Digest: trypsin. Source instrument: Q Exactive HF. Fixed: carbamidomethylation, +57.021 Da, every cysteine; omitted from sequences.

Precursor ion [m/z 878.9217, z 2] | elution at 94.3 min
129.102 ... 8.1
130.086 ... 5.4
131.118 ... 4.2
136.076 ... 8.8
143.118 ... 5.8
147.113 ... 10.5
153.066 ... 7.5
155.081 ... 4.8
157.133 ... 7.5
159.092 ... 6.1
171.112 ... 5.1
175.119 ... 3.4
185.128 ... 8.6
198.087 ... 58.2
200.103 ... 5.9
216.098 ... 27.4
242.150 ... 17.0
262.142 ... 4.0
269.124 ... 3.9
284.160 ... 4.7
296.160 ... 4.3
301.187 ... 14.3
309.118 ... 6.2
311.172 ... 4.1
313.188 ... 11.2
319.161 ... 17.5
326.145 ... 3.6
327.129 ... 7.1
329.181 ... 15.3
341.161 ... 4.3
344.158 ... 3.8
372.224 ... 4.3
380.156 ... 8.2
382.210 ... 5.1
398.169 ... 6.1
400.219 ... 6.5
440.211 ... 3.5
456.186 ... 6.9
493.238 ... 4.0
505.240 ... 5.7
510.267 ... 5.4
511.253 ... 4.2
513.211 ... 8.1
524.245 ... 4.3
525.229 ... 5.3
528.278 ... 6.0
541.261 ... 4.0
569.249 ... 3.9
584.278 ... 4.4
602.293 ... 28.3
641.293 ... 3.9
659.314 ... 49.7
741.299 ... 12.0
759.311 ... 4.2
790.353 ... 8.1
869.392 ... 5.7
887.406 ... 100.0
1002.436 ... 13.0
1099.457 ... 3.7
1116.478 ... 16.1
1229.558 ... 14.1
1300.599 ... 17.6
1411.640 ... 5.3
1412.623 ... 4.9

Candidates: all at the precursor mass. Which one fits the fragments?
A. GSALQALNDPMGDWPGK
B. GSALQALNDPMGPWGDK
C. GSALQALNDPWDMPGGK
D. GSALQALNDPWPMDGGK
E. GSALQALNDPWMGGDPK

B: GSALQALNDPMGPWGDK. Count of matched b and y ions: 13 for A, 15 for B, 10 for C, 10 for D and 10 for E.

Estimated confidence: 99%
Peak annotations: 887.406 [y8], 198.087 [b3-H2O], 659.314 [y6], 602.293 [y5], 216.098 [b3], 1300.599 [y12], 319.161 [y3], 242.150 [int LQ], 1116.478 [y10], 329.181 [b4], 301.187 [a4], 1229.558 [y11], 1002.436 [y9], 313.188 [int ALQ], 147.113 [y1], 185.128 [int AL], 790.353 [y7], 129.102 [y1-H2O], 157.133 [int AL-CO], 327.129 [int NDP], 456.186 [int PWGD], 400.219 [int SALQ], 159.092 [Imm-W], 528.278 [b6], 200.103 [int QA], 869.392 [y8-H2O], 505.240 [y4], 510.267 [b6-H2O], 130.086 [y1-NH3], 1411.640 [y13-NH3], 155.081 [int GP], 584.278 [y5-H2O], 341.161 [int GPW], 511.253 [b6-NH3], 311.172 [b4-H2O], 262.142 [y2], 569.249 [int PMGPW], 1099.457 [y10-NH3], 440.211 [b5-NH3]